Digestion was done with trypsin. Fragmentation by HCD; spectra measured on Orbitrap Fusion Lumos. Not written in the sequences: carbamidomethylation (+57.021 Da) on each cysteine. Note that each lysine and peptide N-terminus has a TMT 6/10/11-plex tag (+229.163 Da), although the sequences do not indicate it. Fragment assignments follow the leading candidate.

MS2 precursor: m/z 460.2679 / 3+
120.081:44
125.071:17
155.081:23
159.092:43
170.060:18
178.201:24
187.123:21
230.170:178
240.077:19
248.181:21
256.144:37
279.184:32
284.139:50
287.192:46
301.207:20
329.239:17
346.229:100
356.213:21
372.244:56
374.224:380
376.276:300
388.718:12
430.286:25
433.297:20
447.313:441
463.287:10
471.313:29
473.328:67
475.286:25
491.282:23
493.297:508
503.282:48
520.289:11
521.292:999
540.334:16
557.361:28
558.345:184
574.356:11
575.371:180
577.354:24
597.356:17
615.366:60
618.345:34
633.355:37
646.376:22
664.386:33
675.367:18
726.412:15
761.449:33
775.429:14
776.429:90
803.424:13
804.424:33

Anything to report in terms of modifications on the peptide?
No modification to report.

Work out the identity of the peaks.
376.276 (y1 +K), 447.313 (y2 +A), 575.371 (y3 +Q), 761.449 (y4 +W), 287.192 (b1 +G), 374.224 (b2 +S), 521.292 (b3 +F), 618.345 (b4 +P), 804.424 (b5 +W), 430.286 (y2-NH3), 557.361 (y3-H2O), 558.345 (y3-NH3), 356.213 (b2-H2O), 346.229 (a2), 493.297 (a3), 776.429 (a5), 256.144 (internal-PW-CO), 284.139 (internal-PW), 120.081 (imm. F), 159.092 (imm. W), 230.170 (tag ion)

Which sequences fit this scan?
GSFPWQAK - 99%

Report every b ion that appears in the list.
b1, b2, b3, b4 and b5.

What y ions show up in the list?
y1, y2, y3 and y4.

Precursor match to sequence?
Computed m/z 460.2676, giving +0.6 ppm error.

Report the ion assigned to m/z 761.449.
m/z 761.449 represents y4, namely the last 4 residues (WQAK), charge 1+.